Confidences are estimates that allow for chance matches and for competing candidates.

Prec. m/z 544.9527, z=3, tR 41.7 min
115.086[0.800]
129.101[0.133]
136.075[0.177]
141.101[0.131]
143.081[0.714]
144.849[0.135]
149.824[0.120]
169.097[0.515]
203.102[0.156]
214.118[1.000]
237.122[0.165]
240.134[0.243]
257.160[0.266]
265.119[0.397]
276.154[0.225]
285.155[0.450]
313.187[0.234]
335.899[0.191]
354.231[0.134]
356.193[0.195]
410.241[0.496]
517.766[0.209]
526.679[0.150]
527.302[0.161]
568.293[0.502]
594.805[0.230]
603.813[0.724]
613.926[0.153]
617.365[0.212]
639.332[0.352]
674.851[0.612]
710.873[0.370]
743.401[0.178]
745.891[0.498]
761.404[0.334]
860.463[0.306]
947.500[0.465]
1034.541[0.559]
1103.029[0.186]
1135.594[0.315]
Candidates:
- AAAAAAATSSVEVKEEK (99%)
Formula: C68H117N19O27; Precursor mass error: -0.2 ppm; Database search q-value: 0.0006
Ions assigned: a2 (115.09); y1-H2O (129.10); b2 (143.08); y3^2+ (203.10); b3 (214.12); a4 (257.16); y2 (276.15); b4 (285.16); b5 (356.19); y9^2+ (517.77); y10^2+ (568.29); y11-H2O^2+ (594.81); y11^2+ (603.81); y12^2+ (639.33); y13^2+ (674.85); y6-H2O (743.40); y15^2+ (745.89); y6 (761.40); y7 (860.46); y8 (947.50); y9 (1034.54); y10 (1135.59)

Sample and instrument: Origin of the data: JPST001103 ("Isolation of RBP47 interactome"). The sample material stems from Arabidopsis thaliana. Sample details: material: leaf; extract: anti-GFP immunoprecipitate, on-bead tryptic digest. The protease here was trypsin. Instrument | LTQ Orbitrap.